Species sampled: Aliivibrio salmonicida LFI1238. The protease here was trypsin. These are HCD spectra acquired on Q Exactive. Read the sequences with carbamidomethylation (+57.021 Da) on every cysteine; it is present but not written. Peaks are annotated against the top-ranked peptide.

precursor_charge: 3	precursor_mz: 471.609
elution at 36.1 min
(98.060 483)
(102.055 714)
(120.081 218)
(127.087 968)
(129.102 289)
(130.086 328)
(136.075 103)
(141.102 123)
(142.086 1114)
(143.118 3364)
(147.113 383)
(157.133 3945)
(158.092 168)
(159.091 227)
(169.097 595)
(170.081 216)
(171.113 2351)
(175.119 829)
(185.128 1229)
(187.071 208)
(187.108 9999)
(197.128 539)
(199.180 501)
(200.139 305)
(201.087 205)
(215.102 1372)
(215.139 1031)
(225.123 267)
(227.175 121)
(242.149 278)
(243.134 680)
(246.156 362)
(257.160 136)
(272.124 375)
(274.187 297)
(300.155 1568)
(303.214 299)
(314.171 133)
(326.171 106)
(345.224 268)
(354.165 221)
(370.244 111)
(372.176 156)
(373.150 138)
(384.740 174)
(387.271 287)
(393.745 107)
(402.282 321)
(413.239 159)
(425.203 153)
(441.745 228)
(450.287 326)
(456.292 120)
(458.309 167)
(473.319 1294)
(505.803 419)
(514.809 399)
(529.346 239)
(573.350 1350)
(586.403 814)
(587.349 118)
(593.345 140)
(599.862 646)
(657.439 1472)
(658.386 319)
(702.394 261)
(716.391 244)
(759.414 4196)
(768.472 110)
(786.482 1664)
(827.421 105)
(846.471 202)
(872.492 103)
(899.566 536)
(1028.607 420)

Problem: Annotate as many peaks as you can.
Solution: 102.055 -> imm E; 129.102 -> y1-18; 130.086 -> y1-17; 147.113 -> y1; 187.108 -> a2; 215.102 -> b2; 272.124 -> b3; 300.155 -> internal GIE; 303.214 -> y2; 314.171 -> internal IEA; 354.165 -> internal EIE-18; 372.176 -> internal EIE; 384.740 -> y7-18^2; 393.745 -> y7^2; 402.282 -> y3; 413.239 -> internal GIEI; 450.287 -> y8^2; 456.292 -> y4-17; 473.319 -> y4; 505.803 -> y9-18^2; 514.809 -> y9^2; 586.403 -> y5; 599.862 -> y11^2; 657.439 -> y6; 768.472 -> y7-18; 786.482 -> y7; 827.421 -> b8; 899.566 -> y8; 1028.607 -> y9

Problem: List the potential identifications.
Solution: DVGIEIEAIAVRK
Confidence: almost certain
Looks chimeric with: ALGEWLVR/2 at m/z 472.27, with 175.119 -> y1; 185.128 -> b2; 242.149 -> b3; 274.187 -> y2; 387.271 -> y3; 573.350 -> y4; 702.394 -> y5; 759.414 -> y6; 872.492 -> y7